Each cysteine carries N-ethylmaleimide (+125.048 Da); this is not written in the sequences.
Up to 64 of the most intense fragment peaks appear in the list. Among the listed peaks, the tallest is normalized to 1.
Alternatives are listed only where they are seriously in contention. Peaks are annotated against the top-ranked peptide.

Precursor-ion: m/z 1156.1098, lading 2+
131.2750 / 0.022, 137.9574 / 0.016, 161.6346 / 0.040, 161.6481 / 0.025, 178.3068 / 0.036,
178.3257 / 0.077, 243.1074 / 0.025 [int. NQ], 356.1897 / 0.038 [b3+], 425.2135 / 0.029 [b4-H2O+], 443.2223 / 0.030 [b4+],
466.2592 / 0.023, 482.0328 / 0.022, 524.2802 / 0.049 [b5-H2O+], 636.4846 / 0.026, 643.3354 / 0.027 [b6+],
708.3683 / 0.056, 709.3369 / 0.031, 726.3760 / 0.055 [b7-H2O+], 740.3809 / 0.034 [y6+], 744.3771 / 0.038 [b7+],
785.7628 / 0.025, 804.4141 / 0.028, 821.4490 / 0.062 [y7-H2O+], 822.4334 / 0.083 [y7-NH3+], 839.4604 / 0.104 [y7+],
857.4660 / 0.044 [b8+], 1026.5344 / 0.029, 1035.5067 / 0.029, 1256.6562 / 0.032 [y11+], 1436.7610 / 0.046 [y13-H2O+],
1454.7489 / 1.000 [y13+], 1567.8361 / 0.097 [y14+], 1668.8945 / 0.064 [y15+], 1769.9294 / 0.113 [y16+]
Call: LNQSVTTIPTVGFNVETVTYK
Conf.: probable, 90%
Mods: none; Elemental formula: C104H167N25O34; Precursor mass error: -2.5 ppm; Intensity explained: 80%; Cleavages seen: 9 of 20; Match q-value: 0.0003; Measured neutral mass: 2310.205 Da; Order not fixed by the main ion series: L1-Q3, P9-T10, V11-N14, E16-K21

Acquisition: Species in the dataset: Yarrowia lipolytica and Rhodotorula toruloides. The sample: strain: IFO0880; material: cells; method: label-free data-dependent acquisition, Orbitrap Fusion Lumos. Proteins were digested with trypsin. Fragmentation type: HCD.